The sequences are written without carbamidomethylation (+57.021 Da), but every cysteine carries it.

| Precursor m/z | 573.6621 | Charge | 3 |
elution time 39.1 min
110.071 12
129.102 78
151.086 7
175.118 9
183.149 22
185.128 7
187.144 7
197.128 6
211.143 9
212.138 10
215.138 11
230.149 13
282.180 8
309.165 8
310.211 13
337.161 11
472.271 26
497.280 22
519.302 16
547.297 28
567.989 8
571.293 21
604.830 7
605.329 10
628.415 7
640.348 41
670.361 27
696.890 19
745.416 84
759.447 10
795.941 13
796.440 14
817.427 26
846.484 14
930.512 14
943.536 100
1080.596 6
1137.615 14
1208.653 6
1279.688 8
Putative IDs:
1. KTPIAAGHPSMNLLLR (high, 99%)
Elemental formula: C76H131N23O20S | Calculated monoisotopic mass: 1717.9661 Da | Precursor mass error: -1.0 ppm | Cleavages seen: 12 of 15 | Protein: Isocitrate dehydrogenase [NAD] subunit alpha, mitochondrial (IDH3A, P50213) | Residues: 100-115 | Taxon: Homo sapiens | Neutral mass: 1717.964 Da
Peak assignments:
110.071 12 immonium H
129.102 78 none
151.086 7 none
175.118 9 y1
183.149 22 internal PI-CO
185.128 7 internal IA
187.144 7 none
197.128 6 none
211.143 9 internal PI
212.138 10 b2-H2O
215.138 11 none
230.149 13 b2
282.180 8 internal PIA
309.165 8 none
310.211 13 none
337.161 11 internal AAGH
472.271 26 y8++
497.280 22 y14+++
519.302 16 none
547.297 28 internal PIAAGH
567.989 8 p-NH3+++
571.293 21 none
604.830 7 y11++
605.329 10 y11++ 13C
628.415 7 y5
640.348 41 y12++
670.361 27 none
696.890 19 y13++
745.416 84 y14++
759.447 10 y6
795.941 13 y15++
796.440 14 y15++ 13C
817.427 26 none
846.484 14 y7
930.512 14 none
943.536 100 y8
1080.596 6 y9
1137.615 14 y10
1208.653 6 y11
1279.688 8 y12

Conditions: Sample origin: Homo sapiens. These are HCD spectra.